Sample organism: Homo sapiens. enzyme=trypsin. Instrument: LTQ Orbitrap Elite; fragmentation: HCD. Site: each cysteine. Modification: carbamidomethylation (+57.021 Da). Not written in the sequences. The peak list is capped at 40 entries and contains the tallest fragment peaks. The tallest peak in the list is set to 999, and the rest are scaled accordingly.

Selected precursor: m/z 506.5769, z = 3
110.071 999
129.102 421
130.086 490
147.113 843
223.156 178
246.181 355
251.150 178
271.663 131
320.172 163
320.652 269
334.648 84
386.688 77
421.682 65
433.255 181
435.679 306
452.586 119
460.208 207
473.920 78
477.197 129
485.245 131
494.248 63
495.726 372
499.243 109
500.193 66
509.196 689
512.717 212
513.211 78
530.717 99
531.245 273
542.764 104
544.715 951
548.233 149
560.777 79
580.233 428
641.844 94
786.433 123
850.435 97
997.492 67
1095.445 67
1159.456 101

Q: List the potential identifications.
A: HLS(+79.97)IHSDM(+15.99)AAIVK (prob. 0.95)

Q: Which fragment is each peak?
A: 110.07 (Imm-H); 544.72 (b9++); 147.11 (y1+); 509.20 (b8++); 130.09 (y1-NH3+); 580.23 (b10++); 129.10 (y1-H2O+); 495.73 (b9-H3PO4++); 246.18 (y2+); 435.68 (b7++); 531.25 (b10-H3PO4++); 460.21 (b8-H3PO4++); 433.26 (b4-H3PO4+); 223.16 (a2+); 251.15 (b2+); 320.17 (b3-H3PO4+); 485.25 (y9-H2O++); 786.43 (y8-CH4SO+); 1159.46 (b10+); 850.44 (y8+); 641.84 (y12-H3PO4++); 334.65 (b5++); 473.92 (precursor-H3PO4+++); 386.69 (b7-H3PO4++); 500.19 (b8-H2O++); 494.25 (y9++)

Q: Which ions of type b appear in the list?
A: b2, b5, b7, b8, b9 and b10.